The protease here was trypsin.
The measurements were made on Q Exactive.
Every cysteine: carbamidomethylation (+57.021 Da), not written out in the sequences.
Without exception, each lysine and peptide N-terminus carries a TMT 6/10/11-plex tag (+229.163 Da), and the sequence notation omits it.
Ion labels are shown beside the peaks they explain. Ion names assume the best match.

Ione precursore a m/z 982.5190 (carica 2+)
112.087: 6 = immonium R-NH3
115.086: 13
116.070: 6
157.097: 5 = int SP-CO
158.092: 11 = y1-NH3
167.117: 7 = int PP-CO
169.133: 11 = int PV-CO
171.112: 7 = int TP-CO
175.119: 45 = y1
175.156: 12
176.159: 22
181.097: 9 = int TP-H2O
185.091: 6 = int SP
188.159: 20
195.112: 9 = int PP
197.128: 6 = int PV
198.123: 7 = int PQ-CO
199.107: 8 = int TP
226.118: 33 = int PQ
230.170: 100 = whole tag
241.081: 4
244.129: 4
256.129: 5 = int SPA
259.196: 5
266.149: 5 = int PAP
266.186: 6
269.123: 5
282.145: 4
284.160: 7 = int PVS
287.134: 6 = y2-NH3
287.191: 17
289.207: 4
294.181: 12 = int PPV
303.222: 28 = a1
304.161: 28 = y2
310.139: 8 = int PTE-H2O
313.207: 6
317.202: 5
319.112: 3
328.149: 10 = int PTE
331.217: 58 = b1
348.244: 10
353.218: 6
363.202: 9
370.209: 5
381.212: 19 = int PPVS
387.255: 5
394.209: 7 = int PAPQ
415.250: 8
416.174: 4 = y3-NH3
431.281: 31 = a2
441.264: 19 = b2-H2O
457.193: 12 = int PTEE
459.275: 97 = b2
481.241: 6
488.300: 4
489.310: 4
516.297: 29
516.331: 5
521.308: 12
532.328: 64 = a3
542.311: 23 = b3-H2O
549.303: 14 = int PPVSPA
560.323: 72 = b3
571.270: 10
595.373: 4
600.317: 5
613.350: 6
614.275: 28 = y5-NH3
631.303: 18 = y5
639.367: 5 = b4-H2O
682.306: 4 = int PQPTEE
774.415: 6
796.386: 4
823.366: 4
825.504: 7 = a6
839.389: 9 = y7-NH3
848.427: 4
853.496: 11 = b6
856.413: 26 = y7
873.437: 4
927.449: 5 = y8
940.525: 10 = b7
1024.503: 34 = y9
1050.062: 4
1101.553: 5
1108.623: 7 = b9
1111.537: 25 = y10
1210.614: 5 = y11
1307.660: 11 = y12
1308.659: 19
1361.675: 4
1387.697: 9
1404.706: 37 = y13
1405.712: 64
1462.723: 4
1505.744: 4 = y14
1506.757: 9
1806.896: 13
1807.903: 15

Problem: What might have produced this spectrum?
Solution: TQTPPVSPAPQPTEER, very strong, 99%

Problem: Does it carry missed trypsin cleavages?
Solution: None.

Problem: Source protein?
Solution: Src substrate cortactin (CTTN, Q14247), residues 399 to 414.

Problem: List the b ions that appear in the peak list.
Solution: b1, b2, b3, b6, b7 and b9.